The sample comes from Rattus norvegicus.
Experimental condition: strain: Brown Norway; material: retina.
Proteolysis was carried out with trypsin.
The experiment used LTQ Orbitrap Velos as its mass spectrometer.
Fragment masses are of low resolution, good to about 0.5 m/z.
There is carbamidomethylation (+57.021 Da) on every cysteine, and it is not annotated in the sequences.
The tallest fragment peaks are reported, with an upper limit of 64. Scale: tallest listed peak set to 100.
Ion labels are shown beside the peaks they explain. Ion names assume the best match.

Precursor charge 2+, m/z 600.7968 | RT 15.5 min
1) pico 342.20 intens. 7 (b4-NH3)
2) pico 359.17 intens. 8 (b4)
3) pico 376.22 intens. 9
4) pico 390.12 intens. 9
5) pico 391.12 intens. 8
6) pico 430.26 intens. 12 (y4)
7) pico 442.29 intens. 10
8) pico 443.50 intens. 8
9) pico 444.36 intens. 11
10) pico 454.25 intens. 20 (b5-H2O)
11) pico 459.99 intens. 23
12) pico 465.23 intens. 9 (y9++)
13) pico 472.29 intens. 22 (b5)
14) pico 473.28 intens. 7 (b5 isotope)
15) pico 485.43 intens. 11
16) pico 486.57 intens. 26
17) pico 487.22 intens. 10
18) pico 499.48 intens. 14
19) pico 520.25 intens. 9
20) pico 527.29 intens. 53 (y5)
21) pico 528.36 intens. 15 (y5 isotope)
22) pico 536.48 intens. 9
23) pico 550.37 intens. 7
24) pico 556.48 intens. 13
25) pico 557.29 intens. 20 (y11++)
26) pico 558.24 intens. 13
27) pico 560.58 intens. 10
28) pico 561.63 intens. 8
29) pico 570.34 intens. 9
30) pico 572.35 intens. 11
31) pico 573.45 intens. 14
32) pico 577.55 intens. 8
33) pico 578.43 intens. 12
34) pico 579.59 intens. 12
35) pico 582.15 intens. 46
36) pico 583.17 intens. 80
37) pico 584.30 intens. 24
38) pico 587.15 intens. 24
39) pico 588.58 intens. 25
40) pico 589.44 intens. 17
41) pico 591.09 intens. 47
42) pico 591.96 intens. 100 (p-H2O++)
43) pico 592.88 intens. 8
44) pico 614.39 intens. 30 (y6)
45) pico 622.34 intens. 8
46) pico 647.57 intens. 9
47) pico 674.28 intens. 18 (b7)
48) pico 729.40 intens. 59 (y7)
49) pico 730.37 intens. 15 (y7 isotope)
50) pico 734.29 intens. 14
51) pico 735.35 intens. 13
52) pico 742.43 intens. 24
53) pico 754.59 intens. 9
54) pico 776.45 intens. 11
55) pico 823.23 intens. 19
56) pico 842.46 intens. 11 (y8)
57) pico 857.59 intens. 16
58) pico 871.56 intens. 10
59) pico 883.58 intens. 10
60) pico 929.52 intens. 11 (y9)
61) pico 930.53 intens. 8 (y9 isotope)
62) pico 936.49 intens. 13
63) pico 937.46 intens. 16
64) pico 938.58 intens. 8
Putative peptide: SPSSLDSPPASR, 99%
Chemical formula: C49H81N15O20; Theoretical neutral mass: 1199.5782 Da; Precursor error: +0.7 ppm; Intensity explained: 37%; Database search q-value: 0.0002; Source protein: Phakinin (Bfsp2, D3ZER2); Organism: Rattus norvegicus; Order not shown by the fragments: P2-S3, P9-R12